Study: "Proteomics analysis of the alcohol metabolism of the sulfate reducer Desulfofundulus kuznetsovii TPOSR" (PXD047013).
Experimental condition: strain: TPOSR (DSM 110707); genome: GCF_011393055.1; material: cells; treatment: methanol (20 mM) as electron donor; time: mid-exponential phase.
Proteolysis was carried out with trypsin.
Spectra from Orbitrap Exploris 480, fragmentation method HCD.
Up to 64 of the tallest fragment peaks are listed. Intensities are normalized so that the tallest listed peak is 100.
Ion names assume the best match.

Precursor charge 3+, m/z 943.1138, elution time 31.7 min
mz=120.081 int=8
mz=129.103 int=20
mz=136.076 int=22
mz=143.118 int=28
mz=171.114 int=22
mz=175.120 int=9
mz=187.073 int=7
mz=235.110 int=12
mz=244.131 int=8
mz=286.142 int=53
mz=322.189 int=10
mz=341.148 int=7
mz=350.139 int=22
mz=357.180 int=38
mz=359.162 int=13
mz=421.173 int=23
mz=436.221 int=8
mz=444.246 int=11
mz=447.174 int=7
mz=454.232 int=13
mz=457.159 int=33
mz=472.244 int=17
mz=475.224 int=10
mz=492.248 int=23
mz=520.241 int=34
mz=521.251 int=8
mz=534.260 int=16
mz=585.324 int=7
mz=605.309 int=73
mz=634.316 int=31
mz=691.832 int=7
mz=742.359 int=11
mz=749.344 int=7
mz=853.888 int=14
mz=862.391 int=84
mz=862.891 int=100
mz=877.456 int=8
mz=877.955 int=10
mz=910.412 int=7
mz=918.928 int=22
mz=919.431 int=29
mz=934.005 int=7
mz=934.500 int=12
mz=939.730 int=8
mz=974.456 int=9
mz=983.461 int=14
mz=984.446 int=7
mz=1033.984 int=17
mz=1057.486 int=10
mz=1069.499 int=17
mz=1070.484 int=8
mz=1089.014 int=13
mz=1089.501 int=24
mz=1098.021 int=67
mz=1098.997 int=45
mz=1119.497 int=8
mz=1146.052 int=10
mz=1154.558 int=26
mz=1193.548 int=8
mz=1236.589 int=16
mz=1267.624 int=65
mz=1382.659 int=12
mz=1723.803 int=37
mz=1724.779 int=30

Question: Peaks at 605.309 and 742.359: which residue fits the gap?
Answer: The spacing comes out at 137.050. That corresponds to histidine (H), residue mass 137.059.

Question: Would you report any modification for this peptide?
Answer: No, nothing to report.

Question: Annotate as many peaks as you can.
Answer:
ion	m/z
y1 +R	175.120
y2 +F	322.189
y5 +PGE	605.309
y6 +H	742.359
y9 +NSN	1057.486
y11 +PL	1267.624
y11++	634.316
y12 +D	1382.659
y12++	691.832
y13++ +D	749.344
y15++ +PE	862.391
y16++ +L	918.928
y17++ +E	983.461
y18++ +T	1033.984
y19++ +A	1069.499
y20++ +G	1098.021
y21++ +I	1154.558
y25+++	919.431
b2 +AV	171.114
b3 +D	286.142
b4 +A	357.180
b5 +Y	520.241
y15-NH3++	853.888
y16-NH3++	910.412
y17-H2O++	974.456
y20-H2O++	1089.014
y20-NH3++	1089.501
y21-NH3++	1146.052
a2	143.118
a5	492.248
int(DA)	187.073
int(AY)	235.110
int(DAY)	350.139
int(GATE)	359.162
int(PEDD)	457.159
F immonium	120.081
Y immonium	136.076
y15++ M+1	862.891

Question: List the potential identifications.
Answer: AVDAYIGATELPEDDPLNSNHPGEFR, 0.99